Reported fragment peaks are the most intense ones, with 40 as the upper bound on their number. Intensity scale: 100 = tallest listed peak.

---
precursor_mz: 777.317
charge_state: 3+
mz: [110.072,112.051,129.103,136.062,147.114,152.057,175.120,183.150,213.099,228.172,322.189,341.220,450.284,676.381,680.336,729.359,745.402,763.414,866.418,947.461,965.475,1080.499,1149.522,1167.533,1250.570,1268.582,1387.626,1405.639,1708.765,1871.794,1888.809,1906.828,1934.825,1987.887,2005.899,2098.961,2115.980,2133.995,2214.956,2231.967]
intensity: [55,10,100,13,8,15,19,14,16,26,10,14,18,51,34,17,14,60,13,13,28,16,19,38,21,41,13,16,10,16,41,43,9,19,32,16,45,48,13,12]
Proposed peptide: KVS(+79.97)EAS(+79.97)YHTSDSDSPEKFR
Estimated confidence: likely
Alternative assignments: KVS(+79.97)EASY(+79.97)HTSDSDSPEKFR [long shot]; KVSEAS(+79.97)Y(+79.97)HTSDSDSPEKFR [long shot]
Same sequence; the site is what is uncertain.
Organism: Exaiptasia diaphana; Measured neutral mass: 2328.929 Da
Peaks accounted for for the first candidate: 175.12 y1, 322.19 y2, 450.28 y3, 676.38 y5, 763.41 y6, 965.48 y8, 1080.50 y9, 1167.53 y10, 1268.58 y11, 1405.64 y12, 228.17 b2, 745.40 y6-H2O, 947.46 y8-H2O, 1149.52 y10-H2O, 1250.57 y11-H2O, 1387.63 y12-H2O, 1708.77 y15-H3PO4, 110.07 imm H

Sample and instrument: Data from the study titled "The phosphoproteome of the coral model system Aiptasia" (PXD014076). The sample under study is from Exaiptasia diaphana. Sample conditions: material: whole anemones; extract: TiO2 phosphopeptide enrichment after high pH fractionation. The proteins had been digested by trypsin. Charge deconvolution was applied to those fragments whose charge was readable.